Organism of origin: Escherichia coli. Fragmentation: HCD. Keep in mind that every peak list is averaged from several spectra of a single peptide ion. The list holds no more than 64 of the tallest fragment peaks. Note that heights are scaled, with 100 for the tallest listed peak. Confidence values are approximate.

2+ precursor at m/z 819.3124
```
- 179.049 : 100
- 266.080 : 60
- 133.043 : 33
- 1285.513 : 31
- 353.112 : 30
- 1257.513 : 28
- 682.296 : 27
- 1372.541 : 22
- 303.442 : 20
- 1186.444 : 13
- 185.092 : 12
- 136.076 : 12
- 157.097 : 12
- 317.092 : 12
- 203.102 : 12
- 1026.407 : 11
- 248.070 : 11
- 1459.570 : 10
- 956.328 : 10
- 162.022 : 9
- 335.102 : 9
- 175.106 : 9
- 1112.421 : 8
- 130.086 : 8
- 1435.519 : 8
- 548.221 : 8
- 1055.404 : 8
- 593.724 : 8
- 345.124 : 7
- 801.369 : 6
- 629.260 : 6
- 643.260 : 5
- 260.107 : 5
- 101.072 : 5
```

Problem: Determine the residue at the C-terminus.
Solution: Cysteine (C).

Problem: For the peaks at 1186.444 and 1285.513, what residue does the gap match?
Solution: Taking the difference yields 99.069, in agreement with valine (V), residue mass 99.068.

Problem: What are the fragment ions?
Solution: 133.04 immonium C(cam), 136.08 immonium Y, 175.11 a2, 179.05 y1, 185.09 b2-H2O, 203.10 b2, 248.07 y2-H2O, 260.11 C(+57.02)V internal, 266.08 y2, 335.10 y3-H2O, 345.12 PSC(+57.02) internal, 353.11 y3, 593.72 b9++, 643.26 b10++, 682.30 b5, 956.33 y8, 1026.41 b8, 1112.42 y9, 1186.44 b9, 1257.51 a10, 1285.51 b10, 1372.54 b11, 1435.52 y11, 1459.57 b12

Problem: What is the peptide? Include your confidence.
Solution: TTYC(+57.02)RPSC(+57.02)C(+57.02)VSSC(+57.02)
Assignment confidence: secure
Other candidates: n/a

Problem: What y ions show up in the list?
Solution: y1, y2, y3, y8, y9 and y11.

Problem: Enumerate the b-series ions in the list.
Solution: b2, b5, b8, b9, b10, b11 and b12.

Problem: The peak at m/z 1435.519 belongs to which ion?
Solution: Assignment for m/z 1435.519: y11, i.e. the last 11 residues (YCRPSCCVSSC), charge 1+.